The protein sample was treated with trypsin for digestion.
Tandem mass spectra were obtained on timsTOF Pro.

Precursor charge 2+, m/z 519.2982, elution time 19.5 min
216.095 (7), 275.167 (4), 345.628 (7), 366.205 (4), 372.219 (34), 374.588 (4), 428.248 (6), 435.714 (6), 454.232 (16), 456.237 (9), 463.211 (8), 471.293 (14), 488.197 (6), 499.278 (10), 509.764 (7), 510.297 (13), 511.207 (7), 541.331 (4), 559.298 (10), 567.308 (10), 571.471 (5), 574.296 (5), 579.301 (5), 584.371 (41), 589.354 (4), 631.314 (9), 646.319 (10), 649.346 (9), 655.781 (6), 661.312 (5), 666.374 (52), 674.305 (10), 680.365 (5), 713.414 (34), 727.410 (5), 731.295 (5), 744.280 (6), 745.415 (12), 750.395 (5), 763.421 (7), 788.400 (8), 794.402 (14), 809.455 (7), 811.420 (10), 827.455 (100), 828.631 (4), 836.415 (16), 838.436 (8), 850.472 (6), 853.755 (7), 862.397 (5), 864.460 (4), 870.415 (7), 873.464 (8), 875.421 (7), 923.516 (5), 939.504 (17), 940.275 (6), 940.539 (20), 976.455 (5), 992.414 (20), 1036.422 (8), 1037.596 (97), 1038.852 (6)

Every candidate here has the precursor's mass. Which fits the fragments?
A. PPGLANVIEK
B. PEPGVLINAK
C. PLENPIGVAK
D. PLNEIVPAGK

Answer: D

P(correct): 99%
Labelled peaks: 275.167: y3 | 372.219: y4 | 454.232: b4 | 471.293: y5 | 510.297: p-H2O^2 | 567.308: b5 | 584.371: y6 | 649.346: b6-NH3 | 666.374: b6 | 713.414: y7 | 745.415: b7-H2O | 763.421: b7 | 809.455: y8-H2O | 827.455: y8 | 873.464: b9-H2O | 923.516: y9-NH3 | 940.539: y9 | 1037.596: p